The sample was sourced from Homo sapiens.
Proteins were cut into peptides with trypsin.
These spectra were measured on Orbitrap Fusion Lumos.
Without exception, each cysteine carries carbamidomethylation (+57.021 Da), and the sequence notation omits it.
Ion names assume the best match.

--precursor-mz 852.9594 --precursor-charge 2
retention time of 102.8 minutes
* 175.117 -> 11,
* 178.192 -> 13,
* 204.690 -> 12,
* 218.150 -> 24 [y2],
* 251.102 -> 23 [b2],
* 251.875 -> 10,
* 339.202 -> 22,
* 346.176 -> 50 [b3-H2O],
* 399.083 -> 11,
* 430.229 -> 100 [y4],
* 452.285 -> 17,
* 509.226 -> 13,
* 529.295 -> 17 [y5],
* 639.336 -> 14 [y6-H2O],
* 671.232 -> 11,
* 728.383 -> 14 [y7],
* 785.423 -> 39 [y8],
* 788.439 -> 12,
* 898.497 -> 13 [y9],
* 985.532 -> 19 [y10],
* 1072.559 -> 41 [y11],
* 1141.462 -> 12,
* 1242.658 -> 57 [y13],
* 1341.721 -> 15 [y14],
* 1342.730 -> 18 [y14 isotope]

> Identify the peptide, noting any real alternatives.
YSIVGLSSLGAQVPDAK (prob. 0.99)

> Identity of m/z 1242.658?
Peak m/z 1242.658 -> y13: the last 13 residues (GLSSLGAQVPDAK), charge 1+.